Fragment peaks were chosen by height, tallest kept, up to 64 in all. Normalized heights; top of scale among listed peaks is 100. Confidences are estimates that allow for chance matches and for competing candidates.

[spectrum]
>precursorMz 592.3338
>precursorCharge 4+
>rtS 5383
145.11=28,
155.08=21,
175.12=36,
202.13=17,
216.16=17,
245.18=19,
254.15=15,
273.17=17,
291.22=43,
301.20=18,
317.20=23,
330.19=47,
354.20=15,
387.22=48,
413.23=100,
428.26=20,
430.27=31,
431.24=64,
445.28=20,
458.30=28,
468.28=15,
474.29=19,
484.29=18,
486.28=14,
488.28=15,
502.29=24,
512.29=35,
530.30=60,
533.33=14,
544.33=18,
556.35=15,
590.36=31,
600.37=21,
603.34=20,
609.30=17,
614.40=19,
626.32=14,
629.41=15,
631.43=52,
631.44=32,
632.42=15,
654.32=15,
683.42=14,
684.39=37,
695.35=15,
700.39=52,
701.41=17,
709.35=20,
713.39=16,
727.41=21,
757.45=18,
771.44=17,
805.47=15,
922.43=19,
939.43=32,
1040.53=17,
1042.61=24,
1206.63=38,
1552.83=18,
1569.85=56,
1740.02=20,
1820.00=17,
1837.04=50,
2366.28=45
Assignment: (itraq4)-GAGTVPGIPGVRDEAVDLAK(itraq4)R
Assignment confidence: fairly confident, 90%
Modifications: an iTRAQ 4-plex tag on the N-terminus and an iTRAQ 4-plex tag on K20; Molecular formula: C97[13C]6H176N30[15N]2O31; Monoisotopic mass: 2365.3321 Da; Error: -11.0 ppm; Matched intensity: 35%; Bonds covered: 9 of 20; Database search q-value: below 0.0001; Taxon: Acidithiobacillus ferrooxidans; Observed mass: 2365.306 Da
Ions assigned:
- 175.12: y1+
- 202.13: b1+
- 245.18: a2+
- 254.15: int VPG
- 273.17: b2+
- 330.19: b3+
- 413.23: b4-H2O+
- 431.24: b4+
- 512.29: b5-H2O+
- 530.30: b5+
- 631.44: y4+
- 654.32: int PGVRDE
- 684.39: b7+
- 1552.83: y13-NH3+
- 1740.02: y15+
- 1820.00: y16-NH3+
- 1837.04: y16+

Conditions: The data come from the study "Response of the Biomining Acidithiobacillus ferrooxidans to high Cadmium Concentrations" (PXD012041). The analysed material came from Acidithiobacillus ferrooxidans ATCC 53993. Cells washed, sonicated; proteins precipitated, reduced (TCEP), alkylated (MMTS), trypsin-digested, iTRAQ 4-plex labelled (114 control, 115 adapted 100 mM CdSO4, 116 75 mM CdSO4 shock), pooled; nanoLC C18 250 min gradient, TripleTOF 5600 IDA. Experimental condition: strain: ATCC 53993; material: cells; itraq mix: control (114), adapted to 100 mM CdSO4 (115), 60 min shock in 75 mM CdSO4 (116). enzyme=trypsin. Measured on TripleTOF 5600.